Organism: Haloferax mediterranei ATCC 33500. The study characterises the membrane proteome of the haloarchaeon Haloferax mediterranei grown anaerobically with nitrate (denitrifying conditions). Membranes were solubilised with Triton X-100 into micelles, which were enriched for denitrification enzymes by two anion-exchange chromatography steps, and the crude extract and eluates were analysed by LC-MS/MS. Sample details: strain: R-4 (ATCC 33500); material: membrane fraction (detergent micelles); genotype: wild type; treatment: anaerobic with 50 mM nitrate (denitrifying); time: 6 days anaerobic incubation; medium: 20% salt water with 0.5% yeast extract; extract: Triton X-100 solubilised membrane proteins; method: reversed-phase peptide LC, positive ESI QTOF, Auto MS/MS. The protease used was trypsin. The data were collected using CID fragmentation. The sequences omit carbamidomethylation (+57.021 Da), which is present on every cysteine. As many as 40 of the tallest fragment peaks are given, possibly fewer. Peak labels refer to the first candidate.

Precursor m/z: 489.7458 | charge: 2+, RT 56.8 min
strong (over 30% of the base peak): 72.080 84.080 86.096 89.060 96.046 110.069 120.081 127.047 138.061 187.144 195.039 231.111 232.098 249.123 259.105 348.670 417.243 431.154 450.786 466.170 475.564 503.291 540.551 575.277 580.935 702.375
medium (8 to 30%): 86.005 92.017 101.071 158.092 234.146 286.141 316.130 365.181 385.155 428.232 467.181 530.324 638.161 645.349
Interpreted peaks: y3 +ELR at 417.243; y4 +I at 530.324; y5 +D at 645.349; y6 +G at 702.375; y1-NH3 at 158.092; b2-H2O at 259.105; b3-H2O at 316.130; b4-H2O at 431.154; a2 at 249.123; GDI internal at 286.141; imm. L/I at 86.096; imm. F at 120.081
Best match: EFGDIELR
Est. probability: 0.99
Other possibilities: none found
Monoisotopic mass: 977.4818 Da | Precursor mass error: -4.9 ppm | Protein: tRNA-splicing ligase RtcB (rtcB, I3R841) | Location: 5-12 | Species: Haloferax mediterranei | Precursor neutral mass: 977.477 Da | Residues whose order the peaks leave open: E1-F2, E6-R8